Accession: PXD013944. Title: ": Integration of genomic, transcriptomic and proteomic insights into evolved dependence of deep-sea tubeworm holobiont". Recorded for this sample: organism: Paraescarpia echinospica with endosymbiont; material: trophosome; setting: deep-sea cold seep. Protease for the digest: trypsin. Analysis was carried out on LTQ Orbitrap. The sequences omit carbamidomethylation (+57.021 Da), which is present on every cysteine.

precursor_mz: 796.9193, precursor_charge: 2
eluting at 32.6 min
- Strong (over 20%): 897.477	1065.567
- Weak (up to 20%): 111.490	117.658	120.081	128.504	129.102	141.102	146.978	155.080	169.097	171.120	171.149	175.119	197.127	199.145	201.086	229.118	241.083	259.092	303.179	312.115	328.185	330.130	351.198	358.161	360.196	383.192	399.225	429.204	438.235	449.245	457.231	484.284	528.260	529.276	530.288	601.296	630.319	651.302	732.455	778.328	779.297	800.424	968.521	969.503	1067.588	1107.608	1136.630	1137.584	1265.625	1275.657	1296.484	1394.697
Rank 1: VVEEAPAPGITPEQR [0.99]
Calculated mass: 1591.8206 Da | Precursor error: +2.2 ppm | Cleavages seen: 11 of 14 | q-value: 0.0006 | Precursor neutral mass: 1591.824 Da
Explained peaks:
- y10, 1065.567
- y8, 897.477
- a2, 171.149
- b2, 199.145
- y5, 630.319
- y8(2+), 449.245
- EEA internal, 330.130
- y4, 529.276
- b4, 457.231
- EE internal, 259.092
- y13, 1394.697
- y9, 968.521
- y2, 303.179
- VE internal, 229.118
- b3, 328.185
- y1, 175.119
- y7, 800.424
- AP internal, 169.097
- y12, 1265.625
- VEE internal, 358.161
- AP-CO internal, 141.102
- b5, 528.260
- EE-H2O internal, 241.083
- EA internal, 201.086
- PG internal, 155.080